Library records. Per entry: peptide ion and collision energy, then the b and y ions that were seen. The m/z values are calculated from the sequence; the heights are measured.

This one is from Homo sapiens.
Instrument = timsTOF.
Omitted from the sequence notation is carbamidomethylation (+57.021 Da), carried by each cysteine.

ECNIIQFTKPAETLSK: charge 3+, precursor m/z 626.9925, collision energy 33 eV
[373.208, 62%] (y(7)^2+)
[404.123, 81%] (b(3))
[448.277, 66%] (y(4))
[487.779, 69%] (y(9)^2+)
[517.208, 38%] (b(4))
[561.314, 100%] (y(10)^2+)
[577.319, 27%] (y(5))
[625.343, 98%] (y(11)^2+)
[630.292, 30%] (b(5))
[681.885, 61%] (y(12)^2+)
[738.427, 52%] (y(13)^2+)
[745.409, 88%] (y(7))
[795.448, 75%] (y(14)^2+)
[873.504, 25%] (y(8))
[875.464, 89%] (y(15)^2+)
[974.552, 57%] (y(9))
[1121.620, 36%] (y(10))

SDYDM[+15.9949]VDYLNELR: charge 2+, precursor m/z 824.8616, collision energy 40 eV
[288.203, 52%] (y(2))
[366.130, 36%] (b(3))
[417.246, 30%] (y(3))
[481.157, 78%] (b(4))
[531.289, 100%] (y(4))
[628.192, 66%] (b(5))
[644.373, 38%] (y(5))
[727.260, 38%] (b(6))
[807.436, 34%] (y(6))
[842.287, 55%] (b(7))
[922.463, 49%] (y(7))
[1005.351, 33%] (b(8))
[1021.531, 47%] (y(8))
[1168.567, 51%] (y(9))
[1283.594, 18%] (y(10))
[1361.520, 57%] (b(11))

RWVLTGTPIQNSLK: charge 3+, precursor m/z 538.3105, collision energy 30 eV
[357.208, 69%] (b(6)^2+)
[456.259, 60%] (b(8)^2+)
[529.796, 100%] (y(10)^2+)
[702.414, 59%] (y(6))
[713.409, 24%] (b(6))
[799.467, 66%] (y(7))
[911.510, 35%] (b(8))

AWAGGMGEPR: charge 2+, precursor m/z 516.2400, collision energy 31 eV
[272.172, 52%] (y(2))
[443.204, 53%] (b(5))
[458.236, 60%] (y(4))
[589.276, 29%] (y(5))
[646.298, 33%] (y(6))
[703.319, 49%] (y(7))
[774.356, 100%] (y(8))

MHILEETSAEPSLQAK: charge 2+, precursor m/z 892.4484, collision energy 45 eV
[269.107, 61%] (b(2))
[346.208, 74%] (y(3))
[382.191, 42%] (b(3))
[459.293, 57%] (y(4))
[495.275, 10%] (b(4))
[624.317, 100%] (b(5))
[643.377, 27%] (y(6))
[753.360, 88%] (b(6))
[772.420, 66%] (y(7))
[854.408, 35%] (b(7))
[930.489, 58%] (y(9))
[941.440, 30%] (b(8))
[1012.477, 11%] (b(9))
[1031.537, 38%] (y(10))
[1141.519, 41%] (b(10))
[1289.622, 64%] (y(12))

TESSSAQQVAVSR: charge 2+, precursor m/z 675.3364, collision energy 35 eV
[231.098, 37%] (b(2))
[262.151, 60%] (y(2))
[318.130, 21%] (b(3))
[361.219, 70%] (y(3))
[432.257, 70%] (y(4))
[531.325, 36%] (y(5))
[563.231, 50%] (b(6))
[659.383, 100%] (y(6))
[787.442, 36%] (y(7))
[858.479, 28%] (y(8))
[945.511, 34%] (y(9))
[989.453, 13%] (b(10))
[1032.543, 15%] (y(10))
[1119.575, 23%] (y(11))

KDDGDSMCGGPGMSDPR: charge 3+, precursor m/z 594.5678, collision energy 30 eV
[272.172, 44%] (y(2))
[380.176, 44%] (y(7)^2+)
[474.231, 79%] (y(4))
[531.205, 54%] (b(5))
[589.216, 24%] (b(12)^2+)
[605.271, 37%] (y(5))
[618.237, 74%] (b(6))
[662.293, 55%] (y(6))
[749.277, 38%] (b(7))
[759.345, 100%] (y(7))
[816.367, 60%] (y(8))
[873.388, 56%] (y(9))
[966.329, 11%] (b(9))
[1023.351, 54%] (b(10))

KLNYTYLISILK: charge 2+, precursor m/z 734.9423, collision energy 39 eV
[260.197, 17%] (y(2))
[373.281, 91%] (y(3))
[460.313, 95%] (y(4))
[519.293, 90%] (b(4))
[573.397, 63%] (y(5))
[620.340, 100%] (b(5))
[686.481, 77%] (y(6))
[783.404, 52%] (b(6))
[849.544, 28%] (y(7))
[896.488, 63%] (b(7))
[950.592, 32%] (y(8))
[1096.604, 68%] (b(9))
[1113.655, 48%] (y(9))
[1209.688, 23%] (b(10))
[1227.698, 55%] (y(10))
[1322.772, 40%] (b(11))

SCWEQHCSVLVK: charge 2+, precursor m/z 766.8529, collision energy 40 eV
[248.070, 41%] (b(2))
[359.265, 33%] (y(3))
[458.334, 66%] (y(4))
[545.366, 23%] (y(5))
[563.192, 27%] (b(4))
[691.250, 24%] (b(5))
[705.396, 91%] (y(6))
[828.309, 38%] (b(6))
[842.455, 34%] (y(7))
[970.514, 22%] (y(8))
[988.340, 39%] (b(7))
[1075.372, 43%] (b(8))
[1099.556, 65%] (y(9))
[1174.440, 54%] (b(9))
[1285.636, 100%] (y(10))
[1287.525, 13%] (b(10))
[1386.593, 6%] (b(11))

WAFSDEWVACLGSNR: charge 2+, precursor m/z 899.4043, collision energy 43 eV
[258.124, 100%] (b(2))
[376.194, 28%] (y(3))
[405.192, 41%] (b(3))
[433.215, 41%] (y(4))
[492.224, 29%] (b(4))
[546.299, 42%] (y(5))
[607.251, 26%] (b(5))
[706.330, 43%] (y(6))
[736.294, 46%] (b(6))
[777.367, 29%] (y(7))
[876.436, 57%] (y(8))
[922.373, 33%] (b(7))
[1021.441, 24%] (b(8))
[1062.515, 38%] (y(9))
[1092.479, 17%] (b(9))
[1191.557, 33%] (y(10))
[1306.584, 11%] (y(11))
[1393.616, 33%] (y(12))
[1540.685, 17%] (y(13))

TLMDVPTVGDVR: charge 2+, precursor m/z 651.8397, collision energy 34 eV
[389.214, 11%] (y(3))
[446.236, 40%] (y(4))
[461.206, 26%] (b(4))
[545.304, 38%] (y(5))
[560.275, 23%] (b(5))
[646.352, 36%] (y(6))
[743.405, 100%] (y(7))
[842.473, 19%] (y(8))
[957.500, 29%] (y(9))
[1088.541, 24%] (y(10))

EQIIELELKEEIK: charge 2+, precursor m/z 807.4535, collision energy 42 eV
[258.108, 60%] (b(2))
[371.193, 97%] (b(3))
[484.277, 39%] (b(4))
[518.282, 100%] (y(4))
[613.319, 71%] (b(5))
[646.377, 35%] (y(5))
[726.403, 47%] (b(6))
[759.461, 46%] (y(6))
[855.446, 8%] (b(7))
[888.504, 29%] (y(7))
[1001.588, 60%] (y(8))
[1130.630, 38%] (y(9))
[1225.667, 29%] (b(10))
[1243.714, 23%] (y(10))

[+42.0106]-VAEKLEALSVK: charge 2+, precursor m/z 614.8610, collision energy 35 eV
[342.166, 100%] (b(3))
[517.334, 41%] (y(5))
[583.345, 41%] (b(5))
[646.377, 33%] (y(6))
[712.388, 63%] (b(6))
[887.556, 12%] (y(8))
[983.541, 49%] (b(9))
[1016.599, 15%] (y(9))

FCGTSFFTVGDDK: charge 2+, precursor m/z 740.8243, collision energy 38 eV
[262.140, 45%] (y(2))
[308.106, 36%] (b(2))
[365.128, 53%] (b(3))
[377.167, 68%] (y(3))
[434.188, 86%] (y(4))
[466.175, 32%] (b(4))
[533.257, 39%] (y(5))
[553.208, 26%] (b(5))
[634.304, 52%] (y(6))
[700.276, 37%] (b(6))
[781.373, 100%] (y(7))
[847.344, 28%] (b(7))
[928.441, 31%] (y(8))
[1015.473, 32%] (y(9))
[1116.521, 14%] (y(10))
[1173.542, 37%] (y(11))